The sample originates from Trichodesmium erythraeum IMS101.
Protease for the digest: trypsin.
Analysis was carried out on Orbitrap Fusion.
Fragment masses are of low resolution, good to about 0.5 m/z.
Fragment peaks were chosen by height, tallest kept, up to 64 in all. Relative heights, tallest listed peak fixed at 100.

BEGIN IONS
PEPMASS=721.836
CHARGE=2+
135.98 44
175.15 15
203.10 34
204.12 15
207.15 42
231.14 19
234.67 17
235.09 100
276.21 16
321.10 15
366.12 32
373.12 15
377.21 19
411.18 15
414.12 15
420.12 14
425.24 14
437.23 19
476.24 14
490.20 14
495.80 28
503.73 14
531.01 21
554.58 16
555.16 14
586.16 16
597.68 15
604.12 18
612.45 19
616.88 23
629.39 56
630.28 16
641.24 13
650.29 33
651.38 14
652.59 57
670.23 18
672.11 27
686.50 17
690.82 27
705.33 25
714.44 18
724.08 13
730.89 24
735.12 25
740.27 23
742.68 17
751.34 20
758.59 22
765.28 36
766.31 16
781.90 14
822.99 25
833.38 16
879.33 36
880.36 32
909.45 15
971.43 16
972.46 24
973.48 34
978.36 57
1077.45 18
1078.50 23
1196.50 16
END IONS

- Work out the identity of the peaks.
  {"y2": 276.21, "y4": 490.20, "y5": 650.29, "y6": 765.28, "y7": 879.33, "y8": 978.36, "y9": 1077.45, "b2": 235.09, "b3": 366.12, "a2": 207.15, "a4": 437.23, "y5 iso1": 651.38, "y6 iso1": 766.31}

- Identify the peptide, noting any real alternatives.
  YAMVVNDC[+57.0215]TIEK, 0.99

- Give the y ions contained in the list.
  y2, y4, y5, y6, y7, y8 and y9.

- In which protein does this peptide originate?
  Glutathione-dependent peroxiredoxin (Tery_0162, Q11A18), residues 133 to 144.

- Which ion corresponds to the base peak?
  m/z 235.09 is identified as b2, representing the first 2 residues (YA), charge 1+.

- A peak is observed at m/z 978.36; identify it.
  m/z 978.36 is labelled y8, which refers to the last 8 residues (VNDCTIEK), charge 1+.